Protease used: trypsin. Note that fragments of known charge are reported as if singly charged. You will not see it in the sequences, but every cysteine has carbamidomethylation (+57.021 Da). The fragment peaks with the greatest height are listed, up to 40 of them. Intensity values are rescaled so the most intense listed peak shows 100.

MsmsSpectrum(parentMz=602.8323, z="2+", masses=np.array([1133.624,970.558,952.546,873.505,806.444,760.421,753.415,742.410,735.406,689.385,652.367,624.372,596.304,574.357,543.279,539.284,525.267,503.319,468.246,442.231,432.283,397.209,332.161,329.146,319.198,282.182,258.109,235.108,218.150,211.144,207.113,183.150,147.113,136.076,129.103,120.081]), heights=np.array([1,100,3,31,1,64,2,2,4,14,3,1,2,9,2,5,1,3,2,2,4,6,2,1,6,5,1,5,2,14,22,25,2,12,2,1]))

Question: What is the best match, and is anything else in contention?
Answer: AYPLADAALTAK, 99%

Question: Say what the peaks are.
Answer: y1 147.11, y2 218.15, y3 319.20, y4 432.28, y5 503.32, y6 574.36, y7 689.39, y8 760.42, y9 873.51, y10 970.56, y11 1133.62, b2 235.11, b3 332.16, y1-H2O 129.10, y8-H2O 742.41, y10-H2O 952.55, a2 207.11, internal-PL-CO 183.15, internal-PL 211.14, internal-ADA 258.11, internal-PLA 282.18, internal-ADAA 329.15, internal-PLAD 397.21, internal-PLADA 468.25, internal-PLADAA 539.28, immonium Y 136.08

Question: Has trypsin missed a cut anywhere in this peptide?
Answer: Zero.

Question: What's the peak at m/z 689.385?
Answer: That peak, m/z 689.385, is y7: the last 7 residues (DAALTAK), charge 1+.